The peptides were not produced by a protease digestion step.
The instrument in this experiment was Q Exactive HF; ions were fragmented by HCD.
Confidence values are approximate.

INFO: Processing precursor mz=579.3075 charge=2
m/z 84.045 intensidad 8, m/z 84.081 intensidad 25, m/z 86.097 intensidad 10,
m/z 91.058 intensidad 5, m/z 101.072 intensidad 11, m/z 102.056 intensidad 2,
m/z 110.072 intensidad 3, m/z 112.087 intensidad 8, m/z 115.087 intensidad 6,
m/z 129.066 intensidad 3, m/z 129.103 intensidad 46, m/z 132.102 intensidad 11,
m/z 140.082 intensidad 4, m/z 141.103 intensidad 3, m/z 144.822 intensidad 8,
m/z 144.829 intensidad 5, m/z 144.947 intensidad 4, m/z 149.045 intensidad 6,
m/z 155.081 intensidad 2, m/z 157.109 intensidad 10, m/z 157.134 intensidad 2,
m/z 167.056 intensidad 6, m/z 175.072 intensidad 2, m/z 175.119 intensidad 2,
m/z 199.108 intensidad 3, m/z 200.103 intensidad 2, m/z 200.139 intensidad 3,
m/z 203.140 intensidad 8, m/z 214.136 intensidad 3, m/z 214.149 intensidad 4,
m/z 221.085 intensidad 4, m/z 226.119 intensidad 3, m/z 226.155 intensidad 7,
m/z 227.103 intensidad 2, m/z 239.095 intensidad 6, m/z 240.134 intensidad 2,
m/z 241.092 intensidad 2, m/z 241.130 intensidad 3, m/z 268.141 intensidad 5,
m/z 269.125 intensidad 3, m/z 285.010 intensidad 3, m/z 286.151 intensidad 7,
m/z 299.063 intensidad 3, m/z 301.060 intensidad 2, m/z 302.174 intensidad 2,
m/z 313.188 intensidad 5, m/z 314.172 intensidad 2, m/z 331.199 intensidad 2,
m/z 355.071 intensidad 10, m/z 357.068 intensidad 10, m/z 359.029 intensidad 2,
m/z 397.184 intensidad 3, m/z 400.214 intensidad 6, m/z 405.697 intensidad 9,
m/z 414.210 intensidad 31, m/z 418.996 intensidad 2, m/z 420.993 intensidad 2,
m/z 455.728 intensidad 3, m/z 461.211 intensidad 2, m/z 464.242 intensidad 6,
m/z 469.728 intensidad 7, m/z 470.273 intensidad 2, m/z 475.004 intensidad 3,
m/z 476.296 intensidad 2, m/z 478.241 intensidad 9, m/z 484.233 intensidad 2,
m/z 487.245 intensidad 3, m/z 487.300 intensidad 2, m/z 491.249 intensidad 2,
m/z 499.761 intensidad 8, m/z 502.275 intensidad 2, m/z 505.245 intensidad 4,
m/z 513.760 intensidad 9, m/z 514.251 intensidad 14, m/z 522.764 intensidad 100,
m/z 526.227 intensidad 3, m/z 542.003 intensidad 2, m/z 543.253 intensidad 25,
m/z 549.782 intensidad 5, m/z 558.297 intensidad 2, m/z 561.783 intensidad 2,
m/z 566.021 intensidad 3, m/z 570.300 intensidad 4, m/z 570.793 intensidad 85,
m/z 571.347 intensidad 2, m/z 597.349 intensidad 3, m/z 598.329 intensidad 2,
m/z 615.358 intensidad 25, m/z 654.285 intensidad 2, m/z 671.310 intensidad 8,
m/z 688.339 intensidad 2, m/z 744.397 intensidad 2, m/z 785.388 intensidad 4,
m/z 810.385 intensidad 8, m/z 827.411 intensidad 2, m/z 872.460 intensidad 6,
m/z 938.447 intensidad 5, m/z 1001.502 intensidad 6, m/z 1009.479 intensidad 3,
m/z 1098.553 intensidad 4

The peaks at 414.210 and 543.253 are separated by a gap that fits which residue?
That is a gap of 129.043, so it matches glutamate (E) (residue mass 129.043).

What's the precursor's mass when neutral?
1156.600 Da. Working: subtract the proton mass 1.00728 from the m/z, then multiply by 2.

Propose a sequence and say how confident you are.
1) REQEQRQAL - 0.99

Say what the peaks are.
ion	m/z
precursor-NH3^2	570.79
b3	414.21
y5	615.36
b4	543.25
y1	132.10
Q immonium	101.07
L/I immonium	86.10
b6-NH3^2	405.70
b7^2	478.24
b8^2	513.76
y2	203.14
b6-NH3	810.39
b5	671.31
R-NH3 immonium	112.09
E-H2O immonium	84.05
b7-NH3^2	469.73
b2	286.15
y8	1001.50
y7	872.46
b2-H2O	268.14
b7-NH3	938.45
y3-H2O	313.19
b8-NH3^2	505.25
precursor-H2O^2	570.30
b2-NH3	269.13
b3-NH3	397.18
b8-NH3	1009.48
b4-NH3	526.23
int(QA)	200.10
b6	827.41
y4-NH3	470.27
b5-NH3	654.29
y3	331.20
y6	744.40
E immonium	102.06
y5-NH3	598.33
y3-NH3	314.17
y4	487.30